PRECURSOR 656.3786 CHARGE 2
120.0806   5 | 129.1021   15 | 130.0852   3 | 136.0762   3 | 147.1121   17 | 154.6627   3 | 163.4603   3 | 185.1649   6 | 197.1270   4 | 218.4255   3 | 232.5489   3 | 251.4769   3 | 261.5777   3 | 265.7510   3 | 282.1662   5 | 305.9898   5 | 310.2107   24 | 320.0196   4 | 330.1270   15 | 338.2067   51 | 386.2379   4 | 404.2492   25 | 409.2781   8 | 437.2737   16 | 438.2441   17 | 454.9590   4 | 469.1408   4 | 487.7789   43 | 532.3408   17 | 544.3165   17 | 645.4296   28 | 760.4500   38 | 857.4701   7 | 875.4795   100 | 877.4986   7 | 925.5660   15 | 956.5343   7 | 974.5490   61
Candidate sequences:
* (-17.03)-QLIVDDLKGSLK - 99%
Mods: cyclisation to pyroglutamate on the N-terminus; Intensity explained: 87%; Cleavages seen: 8 of 11; From protein: Protein sprouty homolog 1 (SPRY1, O43609); Protein positions: 160-171; Species: Homo sapiens; Neutral mass: 1310.743 Da; Residues the ladder does not order: Q1-L2, G9-L11
Interpreted peaks:
y1-H2O: 129.1021
y1-NH3: 130.0852
y1: 147.1121
a2: 197.1270
a3: 310.2107
internal VDD: 330.1270
b3: 338.2067
y4-H2O: 386.2379
y4: 404.2492
a4: 409.2781
b4: 437.2737
y8++: 438.2441
y9++: 487.7789
y5: 532.3408
y10++: 544.3165
y6: 645.4296
y7: 760.4500
y8-H2O: 857.4701
y8: 875.4795
y9-H2O: 956.5343
y9: 974.5490

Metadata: The sample material stems from Homo sapiens. Proteins were proteolysed with trypsin. MS2 fragmentation method: HCD.